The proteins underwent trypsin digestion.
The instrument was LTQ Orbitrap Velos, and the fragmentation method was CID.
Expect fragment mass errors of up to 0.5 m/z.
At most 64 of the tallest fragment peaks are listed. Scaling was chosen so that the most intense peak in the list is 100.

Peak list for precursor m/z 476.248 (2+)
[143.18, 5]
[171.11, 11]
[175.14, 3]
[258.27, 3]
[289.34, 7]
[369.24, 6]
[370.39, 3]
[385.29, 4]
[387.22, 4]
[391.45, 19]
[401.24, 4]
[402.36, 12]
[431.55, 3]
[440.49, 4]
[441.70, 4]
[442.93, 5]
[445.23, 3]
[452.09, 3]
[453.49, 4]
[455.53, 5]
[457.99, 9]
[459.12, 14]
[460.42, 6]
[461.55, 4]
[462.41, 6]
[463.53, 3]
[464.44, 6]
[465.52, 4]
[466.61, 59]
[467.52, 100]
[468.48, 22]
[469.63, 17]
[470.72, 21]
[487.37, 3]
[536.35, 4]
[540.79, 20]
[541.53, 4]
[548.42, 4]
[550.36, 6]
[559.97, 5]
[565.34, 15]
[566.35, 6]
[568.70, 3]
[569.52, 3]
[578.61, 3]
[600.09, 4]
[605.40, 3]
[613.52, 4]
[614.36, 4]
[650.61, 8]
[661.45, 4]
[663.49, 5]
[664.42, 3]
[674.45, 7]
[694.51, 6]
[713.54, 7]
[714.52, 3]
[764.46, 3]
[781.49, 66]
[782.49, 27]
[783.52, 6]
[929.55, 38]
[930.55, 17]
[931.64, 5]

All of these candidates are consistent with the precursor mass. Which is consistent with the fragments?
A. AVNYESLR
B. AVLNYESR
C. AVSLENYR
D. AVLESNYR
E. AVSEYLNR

Result: E, AVSEYLNR.

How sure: very strong, 99%
Ions assigned: a2 143.18, b2 171.11, y1 175.14, b3 258.27, y2 289.34, b4-18 369.24, y3-17 385.29, b4 387.22, y6^2 391.45, y3 402.36, parent-18^2 467.52, y4-17 548.42, b5 550.36, y4 565.34, y4 M+1 566.35, b6 663.49, y5 694.51, y6-17 764.46, y6 781.49, y6 M+1 782.49